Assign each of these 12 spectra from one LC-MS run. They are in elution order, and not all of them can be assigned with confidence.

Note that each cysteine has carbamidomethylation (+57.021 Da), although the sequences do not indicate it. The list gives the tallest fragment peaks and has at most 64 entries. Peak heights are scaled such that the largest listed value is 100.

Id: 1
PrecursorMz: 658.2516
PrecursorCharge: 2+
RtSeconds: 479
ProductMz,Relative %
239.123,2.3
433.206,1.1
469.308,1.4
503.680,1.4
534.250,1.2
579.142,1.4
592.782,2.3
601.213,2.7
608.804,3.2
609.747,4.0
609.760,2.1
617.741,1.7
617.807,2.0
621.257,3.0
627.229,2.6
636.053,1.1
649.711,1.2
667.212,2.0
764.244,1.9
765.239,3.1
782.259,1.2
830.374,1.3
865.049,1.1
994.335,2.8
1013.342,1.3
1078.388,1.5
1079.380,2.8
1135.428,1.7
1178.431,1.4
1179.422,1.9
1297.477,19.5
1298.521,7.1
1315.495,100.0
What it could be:
#1 HTANY(ph)DTEER, very likely, 85%
Backbone bonds with an ion: 5 of 9
Protein: Protein SCAF11 (SCAF11, Q99590)
Protein's organism: Homo sapiens
Interpreted peaks: y3 at 433.206, y7^2+ at 503.680, y4 at 534.250, b5 at 667.212, b6-H2O at 764.244, b6 at 782.259, b8-H2O at 994.335, y9 at 1178.431, precursor at 1315.495

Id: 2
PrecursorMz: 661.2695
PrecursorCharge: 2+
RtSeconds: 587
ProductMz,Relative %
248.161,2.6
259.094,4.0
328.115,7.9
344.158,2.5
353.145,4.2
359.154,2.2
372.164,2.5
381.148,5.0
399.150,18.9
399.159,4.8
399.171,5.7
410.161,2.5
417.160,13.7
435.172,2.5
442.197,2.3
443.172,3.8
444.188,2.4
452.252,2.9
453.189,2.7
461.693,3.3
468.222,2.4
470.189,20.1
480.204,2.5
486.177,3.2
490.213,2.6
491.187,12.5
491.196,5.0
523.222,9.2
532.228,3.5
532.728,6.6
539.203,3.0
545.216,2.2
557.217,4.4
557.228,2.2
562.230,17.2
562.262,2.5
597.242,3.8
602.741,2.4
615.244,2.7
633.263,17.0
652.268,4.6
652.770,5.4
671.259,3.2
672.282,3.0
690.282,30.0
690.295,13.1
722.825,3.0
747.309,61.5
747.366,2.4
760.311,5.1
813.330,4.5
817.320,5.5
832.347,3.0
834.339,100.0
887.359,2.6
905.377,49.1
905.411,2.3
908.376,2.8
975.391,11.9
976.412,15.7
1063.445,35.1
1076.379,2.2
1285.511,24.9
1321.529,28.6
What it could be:
#1 EESAASGGAAY(ph)TK, near certain, 99%
Backbone bonds with an ion: 10 of 12
Protein: Thyroid hormone receptor-associated protein 3 (THRAP3, Q9Y2W1)
Protein's organism: Homo sapiens
Interpreted peaks: y2 at 248.161, b2 at 259.094, b3-H2O at 328.115, int(ESAA) at 359.154, b4-H2O at 399.150, b4 at 417.160, y9-H2O^2+ at 444.188, y9^2+ at 453.189, b5-H2O at 470.189, y10-NH3^2+ at 480.204, y3 at 491.187, y11-H2O^2+ at 523.222, y11^2+ at 532.228, b6-H2O at 557.217, y4 at 562.230, y5-H2O at 615.244, y5 at 633.263, precursor-H2O^2+ at 652.268, precursor-H2O^2+ 13C at 652.770, b8-H2O at 671.259, y6-H2O at 672.282, y6 at 690.282, y7 at 747.309, b9 at 760.311, b10-H2O at 813.330, y8-NH3 at 817.320, y8 at 834.339, y9-H2O at 887.359, y9 at 905.377, y10 at 976.412, y11 at 1063.445, precursor at 1321.529

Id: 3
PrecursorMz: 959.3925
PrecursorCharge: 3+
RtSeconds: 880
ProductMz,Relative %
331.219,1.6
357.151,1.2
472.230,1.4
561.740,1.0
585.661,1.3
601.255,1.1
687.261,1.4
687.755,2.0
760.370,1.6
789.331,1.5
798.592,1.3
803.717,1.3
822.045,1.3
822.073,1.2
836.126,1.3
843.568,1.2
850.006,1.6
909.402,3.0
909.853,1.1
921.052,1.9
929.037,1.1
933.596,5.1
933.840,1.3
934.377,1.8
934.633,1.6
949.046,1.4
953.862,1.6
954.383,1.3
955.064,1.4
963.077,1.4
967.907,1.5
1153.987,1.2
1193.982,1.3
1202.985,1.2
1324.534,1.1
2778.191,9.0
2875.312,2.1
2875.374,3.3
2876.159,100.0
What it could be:
#1 NNTAAETEDDES(ph)DGEDRGGGTSGSLRR, long shot, 20%
#2 NNTAAETEDDESDGEDRGGGTS(ph)GSLRR, long shot, 10%
#3 NNTAAET(ph)EDDESDGEDRGGGTSGSLRR, long shot, 10%
#4 NNTAAETEDDESDGEDRGGGTSGS(ph)LRR, long shot, 10%
Same sequence; the site is what is uncertain.
Interpreted peaks (best match): y2 at 331.219, b6 at 601.255, y15^2+ at 760.370, y22-H3PO4^2+ at 1153.987, y22^2+ at 1202.985, y25^2+ at 1324.534, precursor at 2876.159

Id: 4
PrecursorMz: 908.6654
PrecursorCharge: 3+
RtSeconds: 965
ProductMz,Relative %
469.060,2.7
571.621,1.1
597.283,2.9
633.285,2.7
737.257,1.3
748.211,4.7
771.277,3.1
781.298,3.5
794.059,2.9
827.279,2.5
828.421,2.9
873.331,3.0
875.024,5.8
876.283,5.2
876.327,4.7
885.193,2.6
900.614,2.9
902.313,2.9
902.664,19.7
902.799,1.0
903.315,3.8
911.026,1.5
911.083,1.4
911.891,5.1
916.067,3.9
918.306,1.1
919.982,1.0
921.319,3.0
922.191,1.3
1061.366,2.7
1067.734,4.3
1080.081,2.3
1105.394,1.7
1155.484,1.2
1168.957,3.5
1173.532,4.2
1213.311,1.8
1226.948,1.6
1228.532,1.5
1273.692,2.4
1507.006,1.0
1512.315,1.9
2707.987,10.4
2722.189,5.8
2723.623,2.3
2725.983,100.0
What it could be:
#1 EGEAAGGDHETESTS(ph)DKET(ph)DIDDR, long shot, 15%
#2 EGEAAGGDHETES(ph)TSDKET(ph)DIDDR, long shot, 15%
#3 EGEAAGGDHETES(ph)TS(ph)DKETDIDDR, long shot, 10%
#4 EGEAAGGDHETEST(ph)SDKET(ph)DIDDR, long shot, 5%
Same sequence; the site is what is uncertain.
Interpreted peaks (best match): y5 at 633.285, y12^2+ at 771.277, b16^2+ at 827.279, precursor-H2O^3+ at 902.664, y18^2+ at 1105.394, b22-H3PO4^2+ at 1168.957

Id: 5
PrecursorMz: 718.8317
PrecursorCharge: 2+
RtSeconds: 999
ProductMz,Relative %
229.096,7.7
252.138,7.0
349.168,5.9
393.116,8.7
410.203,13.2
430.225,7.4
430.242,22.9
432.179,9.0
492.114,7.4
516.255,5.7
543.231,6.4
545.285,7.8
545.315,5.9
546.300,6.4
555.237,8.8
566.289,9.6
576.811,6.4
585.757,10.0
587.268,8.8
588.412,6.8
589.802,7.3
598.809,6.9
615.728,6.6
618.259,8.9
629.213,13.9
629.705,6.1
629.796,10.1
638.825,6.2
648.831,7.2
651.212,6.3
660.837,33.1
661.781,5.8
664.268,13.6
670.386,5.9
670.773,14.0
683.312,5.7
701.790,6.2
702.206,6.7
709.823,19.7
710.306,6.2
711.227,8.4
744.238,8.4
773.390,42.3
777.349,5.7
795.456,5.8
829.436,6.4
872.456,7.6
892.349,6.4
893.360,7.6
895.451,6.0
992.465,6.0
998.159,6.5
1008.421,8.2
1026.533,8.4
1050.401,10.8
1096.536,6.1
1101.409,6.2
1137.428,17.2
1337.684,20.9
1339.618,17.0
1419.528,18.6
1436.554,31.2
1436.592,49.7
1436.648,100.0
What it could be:
#1 AATS(ph)PGVGQSAPGTR, very likely, 90%
#2 AAT(ph)SPGVGQSAPGTR, long shot, 10%
Same sequence; the site is what is uncertain.
Backbone bonds with an ion: 5 of 14
Protein: Protein Jade-1 (JADE1, Q6IE81)
Protein's organism: Homo sapiens
Interpreted peaks (best match): b4-H2O at 393.116, b5-H3PO4 at 410.203, y4 at 430.242, b7-H3PO4 at 566.289, y13-H3PO4^2+ at 598.809, b7 at 664.268, y14^2+ at 683.312, precursor-H2O^2+ at 709.823, y8 at 773.390, y9 at 872.456, y11 at 1026.533, precursor at 1436.648

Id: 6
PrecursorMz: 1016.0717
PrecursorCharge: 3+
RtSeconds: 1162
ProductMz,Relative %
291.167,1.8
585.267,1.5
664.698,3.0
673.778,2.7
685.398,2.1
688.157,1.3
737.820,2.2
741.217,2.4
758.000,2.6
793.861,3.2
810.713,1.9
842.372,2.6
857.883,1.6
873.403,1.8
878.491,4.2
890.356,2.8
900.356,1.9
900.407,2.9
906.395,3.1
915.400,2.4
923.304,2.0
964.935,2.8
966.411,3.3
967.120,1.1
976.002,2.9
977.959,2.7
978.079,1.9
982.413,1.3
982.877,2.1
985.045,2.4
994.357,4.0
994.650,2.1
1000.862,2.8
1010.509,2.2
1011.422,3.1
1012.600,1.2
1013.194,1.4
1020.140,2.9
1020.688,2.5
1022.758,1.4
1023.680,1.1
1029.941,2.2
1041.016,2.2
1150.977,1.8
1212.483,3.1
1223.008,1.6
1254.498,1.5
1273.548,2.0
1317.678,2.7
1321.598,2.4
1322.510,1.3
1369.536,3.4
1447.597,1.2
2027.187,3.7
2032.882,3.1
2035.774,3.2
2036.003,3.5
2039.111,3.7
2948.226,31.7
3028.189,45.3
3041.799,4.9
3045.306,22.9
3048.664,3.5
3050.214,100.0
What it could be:
#1 EEEDKDDEEKPKIEDVGS(ph)DEEDDSGK, toss-up, 55%
#2 EEEDKDDEEKPKIEDVGSDEEDDS(ph)GK, long shot, 5%
Same sequence; the site is what is uncertain.
Interpreted peaks (best match): y3 at 291.167, b14^2+ at 857.883, y16^2+ at 900.356, b15-H2O^2+ at 906.395, b15^2+ at 915.400, b16^2+ at 964.935, y20^2+ at 1150.977, b21-H2O^2+ at 1254.498, b23-H2O^2+ at 1369.536

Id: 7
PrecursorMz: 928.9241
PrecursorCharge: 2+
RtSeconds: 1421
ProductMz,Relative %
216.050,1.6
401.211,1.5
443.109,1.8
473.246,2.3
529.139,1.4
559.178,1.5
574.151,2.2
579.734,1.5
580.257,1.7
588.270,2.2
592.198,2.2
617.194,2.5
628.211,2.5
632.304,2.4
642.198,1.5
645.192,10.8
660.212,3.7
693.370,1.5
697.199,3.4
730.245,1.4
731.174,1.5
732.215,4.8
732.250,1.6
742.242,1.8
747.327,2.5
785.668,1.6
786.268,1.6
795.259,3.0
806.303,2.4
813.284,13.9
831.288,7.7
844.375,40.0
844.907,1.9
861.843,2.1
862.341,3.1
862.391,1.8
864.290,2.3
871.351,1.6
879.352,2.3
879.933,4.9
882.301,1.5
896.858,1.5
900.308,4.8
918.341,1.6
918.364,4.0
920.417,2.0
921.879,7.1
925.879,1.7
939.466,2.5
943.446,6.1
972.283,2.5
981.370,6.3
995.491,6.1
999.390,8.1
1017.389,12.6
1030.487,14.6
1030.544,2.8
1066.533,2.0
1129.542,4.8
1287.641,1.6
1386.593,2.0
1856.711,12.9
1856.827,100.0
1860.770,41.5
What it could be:
#1 S(ph)HSQASLAGPGPVDPSNR, likely, 80%
#2 SHSQAS(ph)LAGPGPVDPSNR, long shot, 5%
Same sequence; the site is what is uncertain.
Protein: Cingulin (CGN, Q9P2M7)
Protein's organism: Homo sapiens
Interpreted peaks (best match): y4 at 473.246, b6-H3PO4 at 580.257, y5 at 588.270, b6-H2O at 660.212, b8 at 862.341, precursor-H3PO4^2+ at 879.933, precursor-NH3^2+ at 920.417, y10 at 995.491, b10-NH3 at 999.390, y11 at 1066.533, precursor at 1856.827

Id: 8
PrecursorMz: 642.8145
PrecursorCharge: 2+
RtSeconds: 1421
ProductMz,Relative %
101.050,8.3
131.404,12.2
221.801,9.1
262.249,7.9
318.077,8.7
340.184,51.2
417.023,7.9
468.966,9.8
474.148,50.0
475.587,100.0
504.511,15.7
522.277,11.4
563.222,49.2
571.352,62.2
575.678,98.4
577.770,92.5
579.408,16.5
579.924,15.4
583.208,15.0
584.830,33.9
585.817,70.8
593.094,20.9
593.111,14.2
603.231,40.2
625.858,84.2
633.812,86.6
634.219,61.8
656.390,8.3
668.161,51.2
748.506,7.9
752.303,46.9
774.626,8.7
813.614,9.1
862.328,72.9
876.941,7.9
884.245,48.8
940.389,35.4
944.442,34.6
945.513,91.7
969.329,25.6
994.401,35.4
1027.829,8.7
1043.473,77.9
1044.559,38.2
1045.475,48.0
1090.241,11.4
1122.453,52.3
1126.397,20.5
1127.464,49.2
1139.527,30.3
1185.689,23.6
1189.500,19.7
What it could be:
#1 LQT(ph)YQPEVVK, very likely, 85%
#2 LQTY(ph)QPEVVK, long shot, 5%
Same sequence; the site is what is uncertain.
Backbone bonds with an ion: 3 of 9
Protein: Nuclear receptor corepressor 1 (NCOR1, O75376)
Protein's organism: Homo sapiens
Interpreted peaks (best match): y5 at 571.352, y9-NH3^2+ at 577.770, precursor-H2O^2+ at 633.812, b7 at 940.389, y8-H3PO4 at 945.513, y8 at 1043.473

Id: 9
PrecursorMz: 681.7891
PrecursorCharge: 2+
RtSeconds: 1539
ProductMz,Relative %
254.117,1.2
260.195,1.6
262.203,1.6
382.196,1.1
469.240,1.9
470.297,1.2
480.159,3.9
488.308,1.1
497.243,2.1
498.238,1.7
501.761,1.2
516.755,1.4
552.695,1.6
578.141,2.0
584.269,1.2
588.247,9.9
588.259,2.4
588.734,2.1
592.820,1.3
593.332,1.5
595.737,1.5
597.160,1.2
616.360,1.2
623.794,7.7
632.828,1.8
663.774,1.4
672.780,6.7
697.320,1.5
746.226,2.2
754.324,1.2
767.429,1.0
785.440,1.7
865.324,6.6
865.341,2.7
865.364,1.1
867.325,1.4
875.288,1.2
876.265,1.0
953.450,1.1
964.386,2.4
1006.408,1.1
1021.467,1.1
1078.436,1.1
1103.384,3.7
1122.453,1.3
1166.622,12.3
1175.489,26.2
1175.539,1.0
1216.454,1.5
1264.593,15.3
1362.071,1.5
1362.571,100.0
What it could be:
#1 RSS(ph)S(ph)PAELDLK, toss-up, 55%
#2 RS(ph)SS(ph)PAELDLK, long shot, 30%
Same sequence; the site is what is uncertain.
Protein: Ral GTPase-activating protein subunit alpha-2 (RALGAPA2, Q2PPJ7)
Protein's organism: Homo sapiens
Interpreted peaks (best match): y2 at 260.195, y4-H2O at 470.297, b4-H3PO4 at 480.159, y4 at 488.308, b4 at 578.141, precursor-H2O^2+ at 672.780, b6 at 746.226, y7-H2O at 767.429, y7 at 785.440, y9-H3PO4 at 1021.467, b9 at 1103.384, b10 at 1216.454, precursor at 1362.571

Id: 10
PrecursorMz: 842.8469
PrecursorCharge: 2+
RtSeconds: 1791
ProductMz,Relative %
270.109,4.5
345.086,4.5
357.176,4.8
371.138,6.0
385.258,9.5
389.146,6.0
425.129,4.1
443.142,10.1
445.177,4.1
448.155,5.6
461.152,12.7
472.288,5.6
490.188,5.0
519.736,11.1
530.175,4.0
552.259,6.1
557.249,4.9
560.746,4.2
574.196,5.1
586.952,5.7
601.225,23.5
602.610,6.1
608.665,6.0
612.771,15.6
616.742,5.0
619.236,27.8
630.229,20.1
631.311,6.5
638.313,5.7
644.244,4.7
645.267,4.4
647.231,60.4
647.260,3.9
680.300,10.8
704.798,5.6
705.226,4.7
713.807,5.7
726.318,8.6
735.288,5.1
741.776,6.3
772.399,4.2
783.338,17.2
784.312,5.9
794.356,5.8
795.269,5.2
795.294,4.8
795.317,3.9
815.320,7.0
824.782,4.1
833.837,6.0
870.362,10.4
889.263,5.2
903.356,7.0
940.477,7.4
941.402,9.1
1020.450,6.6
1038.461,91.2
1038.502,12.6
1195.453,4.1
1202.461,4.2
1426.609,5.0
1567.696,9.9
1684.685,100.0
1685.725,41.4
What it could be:
#1 EESDWPASGSSS(ph)PLR, toss-up, 40%
#2 EESDWPASGSS(ph)SPLR, long shot, 35%
#3 EESDWPASGS(ph)SSPLR, long shot, 20%
Same sequence; the site is what is uncertain.
Protein: PHD finger protein 23 (PHF23, Q9BUL5)
Protein's organism: Homo sapiens
Interpreted peaks (best match): int(SDW-H2O) at 371.138, y3 at 385.258, int(SDW) at 389.146, b4-H2O at 443.142, b4 at 461.152, y10^2+ at 519.736, y4 at 552.259, y11^2+ at 612.771, a5 at 619.236, b5 at 647.231, y13-H2O^2+ at 704.798, y13^2+ at 713.807, y6 at 726.318, y8-H3PO4 at 772.399, y7 at 783.338, b7 at 815.320, precursor-H2O^2+ at 833.837, y8 at 870.362, y10-H3PO4 at 940.477, y9 at 941.402, y10-H2O at 1020.450, y10 at 1038.461, b12-H3PO4 at 1202.461, y13 at 1426.609, precursor at 1684.685

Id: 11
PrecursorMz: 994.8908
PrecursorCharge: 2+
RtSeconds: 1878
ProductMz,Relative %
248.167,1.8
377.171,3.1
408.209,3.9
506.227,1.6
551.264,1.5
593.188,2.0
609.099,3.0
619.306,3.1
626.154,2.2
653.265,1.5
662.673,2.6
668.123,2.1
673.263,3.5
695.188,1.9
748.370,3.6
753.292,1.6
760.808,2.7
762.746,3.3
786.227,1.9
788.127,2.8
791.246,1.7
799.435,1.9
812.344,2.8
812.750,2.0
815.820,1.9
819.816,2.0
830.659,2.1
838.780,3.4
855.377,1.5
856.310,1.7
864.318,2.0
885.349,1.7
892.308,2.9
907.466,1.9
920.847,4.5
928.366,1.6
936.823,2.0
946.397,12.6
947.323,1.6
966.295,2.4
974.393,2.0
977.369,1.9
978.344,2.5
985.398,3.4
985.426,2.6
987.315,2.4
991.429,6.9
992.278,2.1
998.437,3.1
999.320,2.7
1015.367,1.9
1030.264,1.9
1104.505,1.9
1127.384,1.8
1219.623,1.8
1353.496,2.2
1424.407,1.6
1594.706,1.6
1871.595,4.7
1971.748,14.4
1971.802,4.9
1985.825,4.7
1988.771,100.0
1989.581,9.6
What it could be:
#1 NNSNT(ph)CNIENELEDSR, likely, 65%
#2 NNS(ph)NTCNIENELEDSR, long shot, 25%
Same sequence; the site is what is uncertain.
Protein: ATPase family AAA domain-containing protein 2 (ATAD2, Q6PL18)
Protein's organism: Homo sapiens
Interpreted peaks (best match): y3 at 377.171, y4 at 506.227, y5 at 619.306, y8-NH3 at 974.393, y8 at 991.429, y9 at 1104.505, b9 at 1127.384, precursor at 1988.771

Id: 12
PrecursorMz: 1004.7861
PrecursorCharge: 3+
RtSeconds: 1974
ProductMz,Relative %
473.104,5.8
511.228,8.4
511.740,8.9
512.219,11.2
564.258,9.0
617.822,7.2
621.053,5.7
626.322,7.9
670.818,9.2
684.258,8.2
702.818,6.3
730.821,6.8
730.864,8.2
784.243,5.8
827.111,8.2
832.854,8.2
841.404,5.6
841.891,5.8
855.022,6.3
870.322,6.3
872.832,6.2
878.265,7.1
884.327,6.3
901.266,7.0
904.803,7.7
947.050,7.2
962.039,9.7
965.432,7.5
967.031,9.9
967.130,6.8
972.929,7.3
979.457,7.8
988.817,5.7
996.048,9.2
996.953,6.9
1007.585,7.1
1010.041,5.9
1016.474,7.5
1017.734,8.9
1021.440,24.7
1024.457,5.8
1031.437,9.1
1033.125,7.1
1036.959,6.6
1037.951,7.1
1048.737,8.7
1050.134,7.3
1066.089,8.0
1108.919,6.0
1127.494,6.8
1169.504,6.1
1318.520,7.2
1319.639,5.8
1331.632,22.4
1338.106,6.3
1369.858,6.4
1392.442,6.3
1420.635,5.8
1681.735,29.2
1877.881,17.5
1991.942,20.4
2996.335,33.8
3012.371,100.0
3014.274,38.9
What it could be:
#1 HGGSPQPLATT(ph)PLSQEPVNPPSEAS(ph)PTR, long shot, 25%
#2 HGGS(ph)PQPLATTPLSQEPVNPPSEAS(ph)PTR, long shot, 10%
#3 HGGSPQPLAT(ph)TPLSQEPVNPPSEAS(ph)PTR, long shot, 10%
Same sequence; the site is what is uncertain.
Interpreted peaks (best match): y9^2+ at 511.228, b6 at 564.258, y13^2+ at 730.821, b16-NH3^2+ at 832.854, y9 at 1021.440, b11 at 1127.494, b13-H2O at 1319.639, b16 at 1681.735, b18 at 1877.881, b19 at 1991.942, precursor at 3012.371

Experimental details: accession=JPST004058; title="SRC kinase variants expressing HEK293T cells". In terms of species, the sample is from Homo sapiens. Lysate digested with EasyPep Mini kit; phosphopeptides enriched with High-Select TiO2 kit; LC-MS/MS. Sample details: strain: HEK293T; material: cell lysate; extract: TiO2 phosphopeptide enrichment. The enzyme used for digestion was trypsin.